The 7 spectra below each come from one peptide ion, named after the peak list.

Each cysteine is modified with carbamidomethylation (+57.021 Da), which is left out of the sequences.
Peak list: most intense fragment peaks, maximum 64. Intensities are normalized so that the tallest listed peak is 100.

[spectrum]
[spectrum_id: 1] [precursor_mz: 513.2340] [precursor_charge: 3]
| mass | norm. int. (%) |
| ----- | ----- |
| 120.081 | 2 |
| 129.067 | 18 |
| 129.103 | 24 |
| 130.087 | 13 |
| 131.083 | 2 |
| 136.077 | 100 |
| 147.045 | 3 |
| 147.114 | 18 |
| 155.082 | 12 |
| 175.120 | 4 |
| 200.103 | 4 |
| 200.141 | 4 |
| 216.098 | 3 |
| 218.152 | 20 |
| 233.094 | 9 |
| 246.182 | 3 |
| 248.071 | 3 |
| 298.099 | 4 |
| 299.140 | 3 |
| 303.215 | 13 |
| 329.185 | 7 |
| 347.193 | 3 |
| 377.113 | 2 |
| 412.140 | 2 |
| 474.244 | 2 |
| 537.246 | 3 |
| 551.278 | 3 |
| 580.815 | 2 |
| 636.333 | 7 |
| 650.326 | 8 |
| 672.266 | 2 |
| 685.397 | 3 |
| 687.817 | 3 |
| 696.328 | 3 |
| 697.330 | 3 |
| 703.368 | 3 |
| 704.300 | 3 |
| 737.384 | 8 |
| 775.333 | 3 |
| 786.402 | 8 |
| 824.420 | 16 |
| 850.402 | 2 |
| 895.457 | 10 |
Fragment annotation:
- y(1), 147.114
- y(2), 218.152
- y(3), 347.193
- y(6), 703.368
- y(7), 850.402
- y(11)++, 687.817
- y(1)-H2O, 129.103
- y(1)-NH3, 130.087
- y(2)-H2O, 200.141
- y(3)-H2O, 329.185
- y(7)-CH4SO, 786.402
- int(CH), 298.099
- int(NCH), 412.140
- imm Y, 136.077
Rank 1: YNCHLM(ox)ENIEAK
Confidence: 0.99
Could also be: -
Mods: oxidation on M6 | Share of listed intensity explained: 57%

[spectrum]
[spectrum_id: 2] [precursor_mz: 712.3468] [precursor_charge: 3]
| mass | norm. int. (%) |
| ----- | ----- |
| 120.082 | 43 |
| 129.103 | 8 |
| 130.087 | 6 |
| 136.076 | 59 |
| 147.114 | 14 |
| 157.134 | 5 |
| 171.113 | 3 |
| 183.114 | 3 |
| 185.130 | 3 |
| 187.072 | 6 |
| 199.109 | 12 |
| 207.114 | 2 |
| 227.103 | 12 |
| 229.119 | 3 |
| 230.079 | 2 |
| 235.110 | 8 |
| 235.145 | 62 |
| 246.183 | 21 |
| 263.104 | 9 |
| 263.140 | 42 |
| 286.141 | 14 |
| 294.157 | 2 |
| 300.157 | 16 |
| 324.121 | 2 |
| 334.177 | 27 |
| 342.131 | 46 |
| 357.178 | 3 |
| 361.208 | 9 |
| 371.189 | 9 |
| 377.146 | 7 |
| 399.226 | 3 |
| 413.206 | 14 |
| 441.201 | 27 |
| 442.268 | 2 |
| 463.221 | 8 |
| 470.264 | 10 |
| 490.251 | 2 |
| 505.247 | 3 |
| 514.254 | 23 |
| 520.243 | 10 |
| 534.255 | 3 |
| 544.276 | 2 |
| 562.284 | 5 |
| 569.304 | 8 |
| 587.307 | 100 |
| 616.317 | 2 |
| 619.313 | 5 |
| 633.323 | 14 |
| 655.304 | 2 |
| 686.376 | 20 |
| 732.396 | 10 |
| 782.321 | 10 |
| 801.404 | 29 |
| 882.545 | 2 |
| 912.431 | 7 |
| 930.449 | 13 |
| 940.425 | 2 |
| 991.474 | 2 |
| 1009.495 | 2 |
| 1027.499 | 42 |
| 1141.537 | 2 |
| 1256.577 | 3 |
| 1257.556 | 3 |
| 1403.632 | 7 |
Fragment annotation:
- y(1), 147.114
- y(2), 246.183
- y(3), 361.208
- y(4), 490.251
- y(5), 587.307
- y(5)++, 294.157
- y(6), 686.376
- y(7), 801.404
- y(8), 930.449
- y(9), 1027.499
- y(9)++, 514.254
- y(10), 1141.537
- y(11), 1256.577
- y(12), 1403.632
- b(2), 263.140
- b(3), 334.177
- b(5), 562.284
- b(6), 633.323
- b(7), 732.396
- y(1)-H2O, 129.103
- y(1)-NH3, 130.087
- y(5)-H2O, 569.304
- y(8)-H2O, 912.431
- y(9)-H2O, 1009.495
- y(9)-H2O++, 505.247
- b(5)-H2O, 544.276
- a(2), 235.145
- int(AL-CO), 157.134
- int(AV), 171.113
- int(AL), 185.130
- int(DA), 187.072
- int(PE-CO), 199.109
- int(YA-CO), 207.114
- int(PE), 227.103
- int(LD), 229.119
- int(DN), 230.079
- int(YA), 235.110
- int(FD), 263.104
- int(DAV), 286.141
- int(ALD), 300.157
- int(PED-H2O), 324.121
- int(PED), 342.131
- int(FDN), 377.146
- int(LDAV), 399.226
- int(PEDV), 441.201
- int(YALD), 463.221
- imm F, 120.082
- imm Y, 136.076
Rank 1: VYALDAVFDNPEDVPEDVK
Confidence: 0.99
Could also be: -
Mods: none | Share of listed intensity explained: 90%

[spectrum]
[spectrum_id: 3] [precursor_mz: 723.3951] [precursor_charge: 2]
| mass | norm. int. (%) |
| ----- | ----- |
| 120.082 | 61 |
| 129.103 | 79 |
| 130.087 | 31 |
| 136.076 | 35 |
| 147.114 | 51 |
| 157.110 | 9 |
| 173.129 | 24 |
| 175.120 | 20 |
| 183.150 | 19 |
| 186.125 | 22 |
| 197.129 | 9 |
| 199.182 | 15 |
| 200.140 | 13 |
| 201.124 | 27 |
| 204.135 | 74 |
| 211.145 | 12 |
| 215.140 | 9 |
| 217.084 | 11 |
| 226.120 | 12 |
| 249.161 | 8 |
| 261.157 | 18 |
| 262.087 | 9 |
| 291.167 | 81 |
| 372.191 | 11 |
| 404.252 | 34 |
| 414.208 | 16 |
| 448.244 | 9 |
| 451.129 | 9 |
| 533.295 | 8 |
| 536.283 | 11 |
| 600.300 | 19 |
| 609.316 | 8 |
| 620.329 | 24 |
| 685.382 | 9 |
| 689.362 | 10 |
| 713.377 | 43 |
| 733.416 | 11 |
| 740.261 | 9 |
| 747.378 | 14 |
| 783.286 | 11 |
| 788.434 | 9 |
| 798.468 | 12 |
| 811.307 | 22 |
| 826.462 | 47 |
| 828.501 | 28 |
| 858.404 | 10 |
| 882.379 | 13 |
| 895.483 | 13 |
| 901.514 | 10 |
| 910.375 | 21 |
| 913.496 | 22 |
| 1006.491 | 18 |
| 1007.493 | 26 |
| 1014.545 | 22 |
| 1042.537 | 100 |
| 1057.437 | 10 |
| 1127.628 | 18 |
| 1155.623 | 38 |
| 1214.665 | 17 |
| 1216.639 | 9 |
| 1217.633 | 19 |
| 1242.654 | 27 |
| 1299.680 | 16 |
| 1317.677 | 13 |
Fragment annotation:
- y(1), 147.114
- y(2), 204.135
- y(3), 291.167
- y(4), 404.252
- y(5), 533.295
- y(6), 620.329
- y(7), 733.416
- b(3), 414.208
- b(4), 600.300
- b(5), 713.377
- b(6), 826.462
- b(7), 913.496
- b(8), 1042.537
- b(9), 1155.623
- b(10), 1242.654
- b(11), 1299.680
- y(1)-H2O, 129.103
- y(1)-NH3, 130.087
- y(2)-H2O, 186.125
- b(7)-H2O, 895.483
- b(7)-H2O++, 448.244
- a(5), 685.382
- a(6), 798.468
- a(8), 1014.545
- a(9), 1127.628
- a(10), 1214.665
- int(LS-CO), 173.129
- int(LS), 201.124
- int(SE), 217.084
Rank 1: RQEWLLSELSGK
Confidence: 0.99
Could also be: -
Mods: none | Share of listed intensity explained: 63%

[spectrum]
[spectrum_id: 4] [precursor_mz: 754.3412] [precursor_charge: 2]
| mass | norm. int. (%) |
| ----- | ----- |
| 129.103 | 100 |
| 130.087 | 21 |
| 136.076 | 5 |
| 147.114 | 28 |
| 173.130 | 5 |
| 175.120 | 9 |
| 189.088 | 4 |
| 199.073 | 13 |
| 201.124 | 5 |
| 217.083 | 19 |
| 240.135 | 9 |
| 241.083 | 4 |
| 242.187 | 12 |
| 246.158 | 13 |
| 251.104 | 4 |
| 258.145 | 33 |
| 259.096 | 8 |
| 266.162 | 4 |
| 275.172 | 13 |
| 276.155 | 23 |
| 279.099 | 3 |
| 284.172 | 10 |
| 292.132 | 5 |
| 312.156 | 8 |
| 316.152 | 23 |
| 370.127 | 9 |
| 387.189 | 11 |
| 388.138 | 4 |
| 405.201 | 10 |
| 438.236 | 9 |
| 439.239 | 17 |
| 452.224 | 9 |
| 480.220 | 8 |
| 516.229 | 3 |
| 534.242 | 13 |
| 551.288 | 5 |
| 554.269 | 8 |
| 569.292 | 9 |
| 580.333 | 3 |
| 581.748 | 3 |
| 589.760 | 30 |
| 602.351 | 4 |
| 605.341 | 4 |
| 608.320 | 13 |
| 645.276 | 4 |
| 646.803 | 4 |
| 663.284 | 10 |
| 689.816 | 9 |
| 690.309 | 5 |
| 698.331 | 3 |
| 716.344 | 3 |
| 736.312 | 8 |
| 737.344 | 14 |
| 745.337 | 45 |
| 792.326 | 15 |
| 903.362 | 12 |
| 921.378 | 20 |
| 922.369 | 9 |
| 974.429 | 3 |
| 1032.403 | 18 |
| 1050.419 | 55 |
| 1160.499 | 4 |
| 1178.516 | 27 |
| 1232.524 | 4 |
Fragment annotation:
- y(1), 147.114
- y(2), 276.155
- y(3), 405.201
- y(4), 534.242
- y(5), 663.284
- y(6), 792.326
- y(7), 921.378
- y(8), 1050.419
- y(9), 1178.516
- y(9)++, 589.760
- y(11)++, 689.816
- b(2), 217.083
- b(6), 716.344
- b(8), 974.429
- b(10), 1232.524
- y(1)-H2O, 129.103
- y(1)-NH3, 130.087
- y(2)-H2O, 258.145
- y(3)-H2O, 387.189
- y(4)-H2O, 516.229
- y(5)-H2O, 645.276
- y(7)-H2O, 903.362
- y(8)-H2O, 1032.403
- y(9)-H2O, 1160.499
- b(2)-H2O, 199.073
- b(3)-H2O, 312.156
- b(5)-H2O, 569.292
- b(6)-H2O, 698.331
- a(2), 189.088
- precursor-H2O++, 745.337
- int(SI-CO), 173.130
- int(SI), 201.124
- int(EE-H2O), 241.083
- int(IK), 242.187
- int(EE), 259.096
- int(EEE-H2O), 370.127
- int(EEE), 388.138
Rank 1: ESIKEEEEEEEK
Confidence: 0.99
Could also be: -
Mods: none | Share of listed intensity explained: 73%

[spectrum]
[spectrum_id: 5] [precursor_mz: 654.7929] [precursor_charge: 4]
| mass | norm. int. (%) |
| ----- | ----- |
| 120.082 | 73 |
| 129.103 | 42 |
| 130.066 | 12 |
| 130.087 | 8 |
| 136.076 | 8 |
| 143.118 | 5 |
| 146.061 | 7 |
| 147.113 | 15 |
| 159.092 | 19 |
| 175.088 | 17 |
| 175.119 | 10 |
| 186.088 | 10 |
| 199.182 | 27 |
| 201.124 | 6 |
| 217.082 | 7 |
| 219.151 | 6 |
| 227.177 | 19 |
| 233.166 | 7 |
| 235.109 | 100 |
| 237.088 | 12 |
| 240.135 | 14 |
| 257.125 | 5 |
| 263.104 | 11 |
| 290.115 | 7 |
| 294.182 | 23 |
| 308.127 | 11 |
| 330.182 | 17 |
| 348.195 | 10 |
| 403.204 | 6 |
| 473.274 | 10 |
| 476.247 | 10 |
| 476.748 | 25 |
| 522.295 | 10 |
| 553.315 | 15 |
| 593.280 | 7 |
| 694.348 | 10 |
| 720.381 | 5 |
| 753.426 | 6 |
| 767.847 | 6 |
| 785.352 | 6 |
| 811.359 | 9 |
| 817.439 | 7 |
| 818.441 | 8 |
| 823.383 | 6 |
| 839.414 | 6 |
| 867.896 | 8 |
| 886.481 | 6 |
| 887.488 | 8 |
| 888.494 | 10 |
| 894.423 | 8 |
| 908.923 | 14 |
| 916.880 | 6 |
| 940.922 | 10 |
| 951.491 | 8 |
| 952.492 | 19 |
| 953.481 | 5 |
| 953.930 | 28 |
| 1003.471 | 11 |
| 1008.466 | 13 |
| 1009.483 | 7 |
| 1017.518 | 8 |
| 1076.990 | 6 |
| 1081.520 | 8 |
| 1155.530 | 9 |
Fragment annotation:
- y(1), 147.113
- y(2), 294.182
- y(4), 522.295
- y(6), 694.348
- y(7), 823.383
- y(8), 894.423
- y(9), 1008.466
- y(10), 1155.530
- y(16)++, 940.922
- y(20)+++, 785.352
- b(2), 263.104
- y(1)-H2O, 129.103
- y(1)-NH3, 130.087
- y(16)-CH4SO++, 908.923
- a(2), 235.109
- imm F, 120.082
- imm W, 159.092
Rank 1: DFTDEKPM(ox)AWSHFNAEGDVEFK
Confidence: 0.90
Could also be: -
Mods: oxidation on M8 | Share of listed intensity explained: 44%

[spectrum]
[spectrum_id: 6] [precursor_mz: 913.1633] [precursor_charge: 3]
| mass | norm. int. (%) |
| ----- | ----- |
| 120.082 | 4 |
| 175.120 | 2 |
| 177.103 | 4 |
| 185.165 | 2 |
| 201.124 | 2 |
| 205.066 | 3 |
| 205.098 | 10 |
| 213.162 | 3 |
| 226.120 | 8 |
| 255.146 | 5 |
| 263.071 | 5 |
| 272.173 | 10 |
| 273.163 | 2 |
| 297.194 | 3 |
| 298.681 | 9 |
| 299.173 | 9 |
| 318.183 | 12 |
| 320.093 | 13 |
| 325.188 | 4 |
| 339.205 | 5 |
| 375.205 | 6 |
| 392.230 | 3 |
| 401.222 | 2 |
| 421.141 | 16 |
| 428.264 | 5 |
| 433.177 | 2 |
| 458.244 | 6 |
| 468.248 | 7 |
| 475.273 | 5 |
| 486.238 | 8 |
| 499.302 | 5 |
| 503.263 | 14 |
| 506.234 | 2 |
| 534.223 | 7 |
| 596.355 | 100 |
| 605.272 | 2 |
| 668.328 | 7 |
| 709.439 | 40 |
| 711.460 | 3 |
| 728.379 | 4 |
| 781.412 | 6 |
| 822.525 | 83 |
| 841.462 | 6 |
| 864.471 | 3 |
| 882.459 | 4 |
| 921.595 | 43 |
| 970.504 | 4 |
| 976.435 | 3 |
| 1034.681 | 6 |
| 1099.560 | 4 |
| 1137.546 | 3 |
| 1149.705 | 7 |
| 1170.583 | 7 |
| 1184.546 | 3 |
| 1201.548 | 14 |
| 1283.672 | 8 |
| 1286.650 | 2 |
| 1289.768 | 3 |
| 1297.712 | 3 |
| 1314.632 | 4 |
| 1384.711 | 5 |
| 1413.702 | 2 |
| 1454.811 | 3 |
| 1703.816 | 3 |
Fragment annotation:
- y(1), 175.120
- y(2), 272.173
- y(4), 428.264
- y(5), 499.302
- y(6), 596.355
- y(6)++, 298.681
- y(7), 709.439
- y(8), 822.525
- y(9), 921.595
- y(10), 1034.681
- y(11), 1149.705
- y(14), 1454.811
- b(2), 205.098
- b(3), 318.183
- b(4), 375.205
- b(5), 503.263
- b(7), 728.379
- b(8), 841.462
- b(9), 970.504
- b(11), 1170.583
- b(12), 1283.672
- b(13), 1384.711
- b(16), 1703.816
- y(2)-NH3, 255.146
- y(13)-CH4SO, 1289.768
- b(5)-NH3, 486.238
- a(2), 177.103
- int(LV-CO), 185.165
- int(GM(ox)), 205.066
- int(LV), 213.162
- int(QP), 226.120
- int(M(ox)D), 263.071
- int(LGQ), 299.173
- int(GM(ox)D), 320.093
- int(PAGV), 325.188
- int(PQL), 339.205
- int(TGM(ox)D), 421.141
- int(GM(ox)DL), 433.177
- int(PQLE), 468.248
- int(PQLEEA), 668.328
- imm F, 120.082
Rank 1: GFLGQPQLEEALTGM(ox)DLVIIPAGVPR
Confidence: 0.99
Could also be: -
Mods: oxidation on M15 | Share of listed intensity explained: 85%

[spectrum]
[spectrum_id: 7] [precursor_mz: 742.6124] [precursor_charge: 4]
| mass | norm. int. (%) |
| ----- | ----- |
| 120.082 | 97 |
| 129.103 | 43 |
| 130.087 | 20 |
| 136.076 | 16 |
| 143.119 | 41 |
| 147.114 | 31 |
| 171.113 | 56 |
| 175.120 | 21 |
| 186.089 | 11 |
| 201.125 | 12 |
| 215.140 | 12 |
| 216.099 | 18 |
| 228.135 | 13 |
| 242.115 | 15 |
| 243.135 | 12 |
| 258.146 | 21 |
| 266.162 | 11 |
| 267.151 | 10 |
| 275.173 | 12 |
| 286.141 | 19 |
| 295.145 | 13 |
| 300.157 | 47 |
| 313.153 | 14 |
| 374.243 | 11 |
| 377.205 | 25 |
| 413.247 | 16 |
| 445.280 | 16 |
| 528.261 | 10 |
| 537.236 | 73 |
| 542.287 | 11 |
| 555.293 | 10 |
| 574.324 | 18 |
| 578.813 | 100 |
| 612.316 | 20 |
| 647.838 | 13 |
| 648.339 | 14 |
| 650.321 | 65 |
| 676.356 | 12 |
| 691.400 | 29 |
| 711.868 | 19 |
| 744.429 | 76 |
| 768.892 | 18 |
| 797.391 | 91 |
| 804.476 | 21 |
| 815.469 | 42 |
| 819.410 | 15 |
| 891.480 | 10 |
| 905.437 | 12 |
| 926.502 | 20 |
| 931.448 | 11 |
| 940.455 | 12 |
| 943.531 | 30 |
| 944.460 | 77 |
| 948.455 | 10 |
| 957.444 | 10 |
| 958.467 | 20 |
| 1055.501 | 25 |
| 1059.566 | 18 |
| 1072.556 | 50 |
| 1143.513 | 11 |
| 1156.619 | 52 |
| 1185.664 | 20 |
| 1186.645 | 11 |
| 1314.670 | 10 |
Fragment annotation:
- y(1), 147.114
- y(3), 377.205
- y(4), 537.236
- y(5), 650.321
- y(6), 797.391
- y(7), 944.460
- b(2), 266.162
- b(7), 691.400
- b(8), 804.476
- b(11)++, 555.293
- b(12)++, 612.316
- b(13)++, 647.838
- b(15)++, 711.868
- b(16)++, 768.892
- b(17)++, 819.410
- b(20)++, 948.455
- y(1)-H2O, 129.103
- y(1)-NH3, 130.087
- y(2)-H2O, 258.146
- y(8)-NH3, 1055.501
- int(GI-CO), 143.119
- int(GI), 171.113
- int(AN), 186.089
- int(LS), 201.125
- int(NT), 216.099
- int(FF-CO), 267.151
- int(FF), 295.145
- int(TGPG), 313.153
- imm F, 120.082
- b(13)++ 13C, 648.339
Rank 1: KHTGPGILSM(ox)ANAGANTNGSQFFICTEK
Confidence: 0.99
Could also be: -
Mods: oxidation on M10 | Share of listed intensity explained: 54% | Protein: Peptidyl-prolyl cis-trans isomerase CYP19-1 (CYP19-1, Q38900)

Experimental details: Organism: Arabidopsis thaliana. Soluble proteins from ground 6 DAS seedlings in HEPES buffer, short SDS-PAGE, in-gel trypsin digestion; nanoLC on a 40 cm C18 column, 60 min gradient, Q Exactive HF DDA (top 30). The peptides result from digestion with trypsin.